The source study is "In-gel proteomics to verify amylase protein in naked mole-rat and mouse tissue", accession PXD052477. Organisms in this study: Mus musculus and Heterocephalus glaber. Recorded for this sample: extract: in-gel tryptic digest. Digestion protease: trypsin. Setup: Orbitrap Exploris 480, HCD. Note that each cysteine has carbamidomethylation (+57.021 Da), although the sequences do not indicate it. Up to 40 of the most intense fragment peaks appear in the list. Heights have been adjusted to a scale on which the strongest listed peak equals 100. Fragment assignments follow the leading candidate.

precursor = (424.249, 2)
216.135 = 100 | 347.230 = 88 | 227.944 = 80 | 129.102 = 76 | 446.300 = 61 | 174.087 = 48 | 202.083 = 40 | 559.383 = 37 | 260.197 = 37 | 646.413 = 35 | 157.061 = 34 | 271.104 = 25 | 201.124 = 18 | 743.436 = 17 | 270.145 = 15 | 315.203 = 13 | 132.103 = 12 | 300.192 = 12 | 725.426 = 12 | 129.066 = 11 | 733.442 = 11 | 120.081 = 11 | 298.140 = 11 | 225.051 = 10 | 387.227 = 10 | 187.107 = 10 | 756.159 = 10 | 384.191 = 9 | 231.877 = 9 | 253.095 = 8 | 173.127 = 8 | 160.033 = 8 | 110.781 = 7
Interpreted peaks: 132.103 y1 +I, 260.197 y2 +K, 347.230 y3 +S, 446.300 y4 +V, 559.383 y5 +L, 646.413 y6 +S, 733.442 y7 +S, 202.083 b2 +NS, 315.203 y6-17^2, 271.104 b3-18, 384.191 b4-18, 174.087 a2, 173.127 internal-SL-28, 187.107 internal-VS, 201.124 internal-SL, 216.135 internal-SK, 300.192 internal-SLV, 387.227 internal-SSLV
Proposed peptides:
1) NSSLVSKI [confident]
Formula: C36H66N10O13; Intensity explained: 64%; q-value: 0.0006; Measured neutral mass: 846.483 Da; Residues whose order the peaks leave open: none